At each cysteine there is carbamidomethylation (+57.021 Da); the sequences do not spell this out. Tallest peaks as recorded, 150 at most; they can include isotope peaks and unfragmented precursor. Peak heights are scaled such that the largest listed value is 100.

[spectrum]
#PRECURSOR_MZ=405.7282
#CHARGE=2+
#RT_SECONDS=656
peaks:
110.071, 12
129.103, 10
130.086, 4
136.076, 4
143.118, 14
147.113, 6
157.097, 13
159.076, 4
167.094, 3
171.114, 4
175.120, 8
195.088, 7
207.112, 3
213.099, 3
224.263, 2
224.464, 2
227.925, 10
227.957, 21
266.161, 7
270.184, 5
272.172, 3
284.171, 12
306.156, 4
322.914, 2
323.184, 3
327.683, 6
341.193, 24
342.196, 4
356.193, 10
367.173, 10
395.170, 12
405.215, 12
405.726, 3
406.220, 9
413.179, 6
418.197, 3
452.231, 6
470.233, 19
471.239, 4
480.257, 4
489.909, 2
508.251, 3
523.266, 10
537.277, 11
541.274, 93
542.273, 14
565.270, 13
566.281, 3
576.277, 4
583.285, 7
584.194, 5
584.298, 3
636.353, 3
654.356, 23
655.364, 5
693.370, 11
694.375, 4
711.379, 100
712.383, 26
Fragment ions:
  147.11 y1
  284.17 y2
  341.19 y3
  470.23 y4
  541.27 y5
  654.36 y6
  327.68 y6^2
  711.38 y7
  356.19 y7^2
  157.10 b2
  270.18 b3
  130.09 y1-17
  266.16 y2-18
  323.18 y3-18
  523.27 y5-18
  636.35 y6-18
  693.37 y7-18
  129.10 a2
  405.73 prec^2
  143.12 int(GI-28)
  167.09 int(GH-28)
  171.11 int(GI)
  195.09 int(GH)
  395.17 int(AEGH)
  110.07 imm H
  342.20 y3 M+1
  471.24 y4 M+1
  542.27 y5 M+1
  655.36 y6 M+1
  694.38 y7-18 M+1
  712.38 y7 M+1
Proposed peptides:
  VGIAEGHK - secure, 99%
Modified residues: none
Elemental formula: C35H59N11O11
Calculated mass: 809.4396 Da
Precursor error: +2.8 ppm
Share of listed intensity explained: 74%
Cleavages seen: 7 of 7
Precursor neutral mass: 809.442 Da
Residues the ladder does not order: none

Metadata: Organisms in this study: Mus musculus and Heterocephalus glaber. Sample conditions: extract: in-gel tryptic digest. Enzyme: trypsin. Instrument used: Orbitrap Exploris 480. Fragmentation used: HCD.